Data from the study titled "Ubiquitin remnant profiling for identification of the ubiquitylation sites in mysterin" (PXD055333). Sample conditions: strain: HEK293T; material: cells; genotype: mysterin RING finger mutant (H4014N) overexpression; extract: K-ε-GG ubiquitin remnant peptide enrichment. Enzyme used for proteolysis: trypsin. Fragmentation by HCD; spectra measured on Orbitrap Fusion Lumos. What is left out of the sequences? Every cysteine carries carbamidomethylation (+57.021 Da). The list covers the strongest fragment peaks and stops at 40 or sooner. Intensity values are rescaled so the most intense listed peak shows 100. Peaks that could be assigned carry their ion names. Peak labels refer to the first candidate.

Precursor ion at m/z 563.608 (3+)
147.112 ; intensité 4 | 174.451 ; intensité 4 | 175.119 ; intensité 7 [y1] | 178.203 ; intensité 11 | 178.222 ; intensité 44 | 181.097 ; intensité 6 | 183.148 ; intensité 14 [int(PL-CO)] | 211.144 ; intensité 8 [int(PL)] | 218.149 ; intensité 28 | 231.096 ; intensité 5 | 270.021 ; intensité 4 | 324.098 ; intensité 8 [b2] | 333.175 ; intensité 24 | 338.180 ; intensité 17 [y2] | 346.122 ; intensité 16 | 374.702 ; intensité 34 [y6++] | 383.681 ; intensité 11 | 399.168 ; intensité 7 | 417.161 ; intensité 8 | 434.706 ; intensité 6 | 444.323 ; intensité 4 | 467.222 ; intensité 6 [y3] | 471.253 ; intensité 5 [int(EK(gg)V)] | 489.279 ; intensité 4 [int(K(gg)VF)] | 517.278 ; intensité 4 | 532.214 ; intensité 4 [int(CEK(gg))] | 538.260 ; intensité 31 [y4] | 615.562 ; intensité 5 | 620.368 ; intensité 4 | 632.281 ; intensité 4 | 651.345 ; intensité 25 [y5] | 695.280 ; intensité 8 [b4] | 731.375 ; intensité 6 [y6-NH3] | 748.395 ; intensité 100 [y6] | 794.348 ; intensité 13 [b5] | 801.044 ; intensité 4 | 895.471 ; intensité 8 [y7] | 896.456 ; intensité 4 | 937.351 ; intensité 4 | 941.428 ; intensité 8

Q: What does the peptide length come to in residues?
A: Residue count: 12.

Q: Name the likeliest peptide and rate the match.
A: YCEK(gg)VFPLAEYR, 0.99